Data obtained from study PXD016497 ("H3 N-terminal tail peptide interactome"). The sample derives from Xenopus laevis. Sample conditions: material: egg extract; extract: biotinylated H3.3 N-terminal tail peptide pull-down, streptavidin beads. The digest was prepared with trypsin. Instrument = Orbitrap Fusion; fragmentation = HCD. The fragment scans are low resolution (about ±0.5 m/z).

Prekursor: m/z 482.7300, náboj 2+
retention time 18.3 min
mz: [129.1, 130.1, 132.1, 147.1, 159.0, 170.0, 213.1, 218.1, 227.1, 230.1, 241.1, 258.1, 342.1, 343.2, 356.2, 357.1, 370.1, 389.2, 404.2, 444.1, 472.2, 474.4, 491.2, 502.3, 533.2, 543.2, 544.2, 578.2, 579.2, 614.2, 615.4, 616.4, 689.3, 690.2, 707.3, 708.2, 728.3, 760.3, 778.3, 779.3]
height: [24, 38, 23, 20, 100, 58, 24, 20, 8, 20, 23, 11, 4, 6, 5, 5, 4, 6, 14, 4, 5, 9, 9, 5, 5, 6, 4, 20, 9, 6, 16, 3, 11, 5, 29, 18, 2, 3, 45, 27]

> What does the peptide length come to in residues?
Length: 8 residues.

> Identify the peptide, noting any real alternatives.
WAESSWAK, 99%

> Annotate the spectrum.
m/z 778.3: y7
m/z 130.1: y1-NH3
m/z 707.3: y6
m/z 779.3: y7 isotope
m/z 129.1: y1-H2O
m/z 241.1: b2-NH3
m/z 578.2: y5
m/z 230.1: a2
m/z 218.1: y2
m/z 147.1: y1
m/z 404.2: y3
m/z 689.3: y6-H2O
m/z 258.1: b2
m/z 491.2: y4
m/z 579.2: y5 isotope
m/z 543.2: b5-H2O
m/z 533.2: a5
m/z 370.1: b3-NH3
m/z 760.3: y7-H2O